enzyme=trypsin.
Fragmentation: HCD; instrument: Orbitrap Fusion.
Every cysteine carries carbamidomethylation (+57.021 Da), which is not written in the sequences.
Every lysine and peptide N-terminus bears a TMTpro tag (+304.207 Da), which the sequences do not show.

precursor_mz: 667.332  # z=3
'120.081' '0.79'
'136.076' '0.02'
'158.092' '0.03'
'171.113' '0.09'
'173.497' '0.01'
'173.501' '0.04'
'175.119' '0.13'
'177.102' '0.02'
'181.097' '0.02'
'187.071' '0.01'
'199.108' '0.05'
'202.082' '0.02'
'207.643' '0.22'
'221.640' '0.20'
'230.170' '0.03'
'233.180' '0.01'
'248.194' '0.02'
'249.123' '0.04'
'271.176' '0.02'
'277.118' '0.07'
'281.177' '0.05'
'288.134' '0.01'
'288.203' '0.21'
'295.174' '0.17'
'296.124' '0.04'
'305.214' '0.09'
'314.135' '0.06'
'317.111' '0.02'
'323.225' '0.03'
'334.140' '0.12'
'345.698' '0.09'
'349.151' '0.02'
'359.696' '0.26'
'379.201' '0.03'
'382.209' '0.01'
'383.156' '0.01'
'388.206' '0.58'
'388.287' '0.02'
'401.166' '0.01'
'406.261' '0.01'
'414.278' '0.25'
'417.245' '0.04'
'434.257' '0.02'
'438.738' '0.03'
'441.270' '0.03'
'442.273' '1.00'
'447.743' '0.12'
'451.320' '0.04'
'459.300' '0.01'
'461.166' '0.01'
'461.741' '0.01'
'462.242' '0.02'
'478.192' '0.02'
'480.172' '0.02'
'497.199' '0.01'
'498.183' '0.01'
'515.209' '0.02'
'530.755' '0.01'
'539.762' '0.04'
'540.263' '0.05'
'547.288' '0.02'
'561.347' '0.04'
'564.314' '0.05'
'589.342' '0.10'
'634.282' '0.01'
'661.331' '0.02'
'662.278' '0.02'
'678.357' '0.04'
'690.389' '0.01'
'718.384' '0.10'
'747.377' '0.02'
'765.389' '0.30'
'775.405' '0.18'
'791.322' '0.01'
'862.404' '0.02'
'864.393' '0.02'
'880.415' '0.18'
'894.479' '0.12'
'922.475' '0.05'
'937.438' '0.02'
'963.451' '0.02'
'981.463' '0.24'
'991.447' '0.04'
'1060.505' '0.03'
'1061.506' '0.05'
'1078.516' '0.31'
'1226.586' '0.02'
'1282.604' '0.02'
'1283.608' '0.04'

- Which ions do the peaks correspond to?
  y1+ +R = 175.119; y2+ +L = 288.203; y3+ +E = 417.245; y4+ +F = 564.314; y5+ +N = 678.357; y6+ +S = 765.389; y7+ +D = 880.415; y8+ +T = 981.463; y9+ +P = 1078.516; y9++ = 539.762; y11+ +GF = 1282.604; b1+ +H = 442.273; b1++ = 221.640; b2+ +F = 589.342; b2++ = 295.174; b3+ +E = 718.384; b3++ = 359.696; b4+ +G = 775.405; b4++ = 388.206; b5+ +F = 922.475; b5++ = 461.741; y1-NH3+ = 158.092; y2-NH3+ = 271.176; y4-NH3+ = 547.288; y6-H2O+ = 747.377; y7-H2O+ = 862.404; y8-H2O+ = 963.451; y9-H2O+ = 1060.505; y9-H2O++ = 530.755; b4-H2O++ = 379.201; a1+ = 414.278; a2+ = 561.347; a3+ = 690.389; a5+ = 894.479; p-H2O+++ = 661.331; internal-PT-CO = 171.113; internal-PT-H2O = 181.097; internal-EG = 187.071; internal-PT = 199.108; internal-SN = 202.082; internal-FE-CO = 249.123; internal-FE = 277.118; internal-PTD-H2O = 296.124; internal-PTD = 314.135; internal-DSN = 317.111; internal-FEG = 334.140; internal-SNF = 349.151; internal-PTDS = 401.166; internal-SNFE = 478.192; internal-PTDSN = 515.209; internal-PTDSNF = 662.278; imm. F = 120.081; whole tag = 305.214; y9++ 13C = 540.263

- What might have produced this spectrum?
  HFEGFPTDSNFELR 99%

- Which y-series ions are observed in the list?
  y1, y2, y3, y4, y5, y6, y7, y8, y9 and y11.

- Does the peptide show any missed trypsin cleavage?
  Missed cleavages: none.